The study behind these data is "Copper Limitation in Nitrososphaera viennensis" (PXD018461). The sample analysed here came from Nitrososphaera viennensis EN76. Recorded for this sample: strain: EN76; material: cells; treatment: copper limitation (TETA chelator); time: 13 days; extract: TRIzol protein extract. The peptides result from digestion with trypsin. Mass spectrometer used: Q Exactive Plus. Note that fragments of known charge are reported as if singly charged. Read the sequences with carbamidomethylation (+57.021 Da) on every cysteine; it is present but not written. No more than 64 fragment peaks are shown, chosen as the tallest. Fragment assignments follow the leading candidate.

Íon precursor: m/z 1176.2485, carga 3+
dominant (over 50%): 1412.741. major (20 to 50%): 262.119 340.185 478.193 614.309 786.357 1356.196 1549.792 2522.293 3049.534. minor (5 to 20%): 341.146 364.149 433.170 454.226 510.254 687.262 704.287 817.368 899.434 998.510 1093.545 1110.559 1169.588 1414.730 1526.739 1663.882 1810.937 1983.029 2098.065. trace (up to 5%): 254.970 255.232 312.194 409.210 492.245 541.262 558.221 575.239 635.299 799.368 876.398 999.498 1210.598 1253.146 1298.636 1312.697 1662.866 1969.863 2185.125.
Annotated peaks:
ion	m/z
internal-FN	262.119
internal-PEI	340.185
internal-NPE	341.146
b3	364.149
internal-NPEI	454.226
b4	478.193
internal-PQISD	541.262
b5-NH3	558.221
b5	575.239
y5	614.309
b6-NH3	687.262
b6	704.287
y7	786.357
b7-H2O	799.368
b7	817.368
y8	899.434
y9	998.510
y23-NH3^2	1253.146
y12-NH3	1298.636
y13	1412.741
y14	1549.792
y15	1662.866
y15 iso1	1663.882
y23	2522.293
y28	3049.534
Top hit: TDFNPEISTPQISDTAFIHPFAVVIGDCHIGK
Posterior probability: 0.90
Mods: only the fixed ones | Calculated monoisotopic mass: 3525.7239 Da | Intensity explained: 77% | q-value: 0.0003 | Protein's organism: Nitrososphaera viennensis | Observed mass: 3525.724 Da | Order taken from the database: T1-F3, S8-T9, P10-F17, P20-V23, G26-D27, C28-K32